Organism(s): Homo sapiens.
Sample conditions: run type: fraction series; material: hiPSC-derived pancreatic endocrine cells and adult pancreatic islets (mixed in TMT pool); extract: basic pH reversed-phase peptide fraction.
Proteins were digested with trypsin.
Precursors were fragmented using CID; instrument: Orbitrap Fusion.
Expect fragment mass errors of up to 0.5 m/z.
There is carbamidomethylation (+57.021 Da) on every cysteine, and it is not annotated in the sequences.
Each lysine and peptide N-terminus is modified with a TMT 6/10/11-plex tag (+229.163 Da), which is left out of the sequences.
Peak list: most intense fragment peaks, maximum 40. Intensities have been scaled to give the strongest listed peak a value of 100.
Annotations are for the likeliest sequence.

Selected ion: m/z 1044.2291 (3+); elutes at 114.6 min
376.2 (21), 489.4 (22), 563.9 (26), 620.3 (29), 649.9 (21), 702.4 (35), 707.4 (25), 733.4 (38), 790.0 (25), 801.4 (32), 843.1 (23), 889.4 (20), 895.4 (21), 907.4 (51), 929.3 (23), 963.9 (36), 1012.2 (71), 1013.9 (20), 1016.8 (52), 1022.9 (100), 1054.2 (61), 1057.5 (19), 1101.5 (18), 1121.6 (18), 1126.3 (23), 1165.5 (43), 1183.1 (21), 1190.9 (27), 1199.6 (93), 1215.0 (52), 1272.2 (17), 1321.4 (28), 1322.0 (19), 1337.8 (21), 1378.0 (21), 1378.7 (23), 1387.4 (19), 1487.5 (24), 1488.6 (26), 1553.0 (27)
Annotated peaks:
376.2  y1
489.4  y2
702.4  y4
801.4  y5
929.3  y6
1057.5  y7
1126.3  b7
563.9  b7^2
649.9  b9^2
707.4  b10^2
843.1  b13^2
907.4  b14^2
963.9  b15^2
1101.5  b17^2
1165.5  b18^2
1215.0  b19^2
1272.2  b20^2
1321.4  b21^2
1378.7  b22^2
Best candidate: KNPGVGN[Deamidated]GDDEAAELM[Oxidation]QQVNVLK
P(correct): 85%
Alternative assignments: none of these (15%)
Mods: deamidation on N7 and oxidation on M16
Chemical formula: C125[13C]12H227N32[15N]3O45S
Theoretical neutral mass: 3129.6585 Da
Precursor error: +2.2 ppm
Backbone bonds with an ion: 13 of 22
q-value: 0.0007
Source protein: Microtubule-associated protein RP/EB family member 1 (MAPRE1, Q15691)
Position in protein: 182-204
Protein's organism: Homo sapiens
Observed mass: 3129.665 Da